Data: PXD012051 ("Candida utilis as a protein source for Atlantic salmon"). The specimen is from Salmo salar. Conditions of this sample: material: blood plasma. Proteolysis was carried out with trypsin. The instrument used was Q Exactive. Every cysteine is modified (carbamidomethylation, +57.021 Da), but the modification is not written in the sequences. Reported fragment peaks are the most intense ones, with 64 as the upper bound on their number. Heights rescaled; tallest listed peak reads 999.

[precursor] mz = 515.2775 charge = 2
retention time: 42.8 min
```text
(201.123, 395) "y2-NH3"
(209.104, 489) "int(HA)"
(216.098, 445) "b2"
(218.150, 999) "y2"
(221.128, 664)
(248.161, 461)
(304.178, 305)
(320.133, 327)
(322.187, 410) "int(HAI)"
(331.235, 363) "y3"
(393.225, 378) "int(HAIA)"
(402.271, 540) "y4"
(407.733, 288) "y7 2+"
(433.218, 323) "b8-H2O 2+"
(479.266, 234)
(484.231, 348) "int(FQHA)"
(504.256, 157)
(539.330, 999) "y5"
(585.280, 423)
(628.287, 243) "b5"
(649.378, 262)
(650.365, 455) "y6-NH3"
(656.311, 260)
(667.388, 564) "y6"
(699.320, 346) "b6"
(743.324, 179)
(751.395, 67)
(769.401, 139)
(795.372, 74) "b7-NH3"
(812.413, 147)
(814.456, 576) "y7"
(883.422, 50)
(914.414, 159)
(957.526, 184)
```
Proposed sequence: (+43.01)-ATFQHAIAK
P(correct): 80%
Other contenders: another sequence or form, 20%
Precursor neutral mass: 1028.540 Da